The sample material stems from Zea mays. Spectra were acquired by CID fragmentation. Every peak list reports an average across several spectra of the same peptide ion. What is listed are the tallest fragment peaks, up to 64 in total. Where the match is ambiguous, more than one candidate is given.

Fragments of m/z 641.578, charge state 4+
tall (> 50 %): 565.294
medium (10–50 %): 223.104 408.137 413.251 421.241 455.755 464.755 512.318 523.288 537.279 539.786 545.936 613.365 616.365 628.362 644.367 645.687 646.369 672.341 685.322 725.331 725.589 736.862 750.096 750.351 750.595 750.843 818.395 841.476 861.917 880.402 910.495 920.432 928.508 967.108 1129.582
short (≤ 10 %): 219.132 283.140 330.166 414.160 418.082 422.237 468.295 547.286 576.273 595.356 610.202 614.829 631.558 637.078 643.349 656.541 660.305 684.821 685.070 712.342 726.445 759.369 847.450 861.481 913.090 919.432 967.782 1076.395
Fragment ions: 283.140 internal PAN | 330.166 internal TID | 408.137 internal YED | 413.251 b(4)+ | 421.241 b(8)++ | 455.755 b(9)-H2O++ | 464.755 b(9)++ | 512.318 b(5)+ | 537.279 b(10)-H2O++ | 545.936 y(14)+++ | 565.294 y(10)++ | 595.356 b(6)-H2O+ | 613.365 b(6)+ | 614.829 y(11)++ | 637.078 precursor-H2O++++ | 672.341 y(12)++ | 726.445 b(7)+ | 736.862 y(13)++ | 818.395 y(14)++ | 841.476 b(8)+ | 847.450 y(7)+ | 861.917 y(15)++ | 910.495 b(9)-H2O+ | 919.432 y(16)++ | 928.508 b(9)+ | 1129.582 y(10)+
Interpretation: NAKVVTIDSYEDVPANDEKSLQK, confident, 99%
Modified residues: none
Chemical formula: C110H179N29O41
Calculated monoisotopic mass: 2562.2813 Da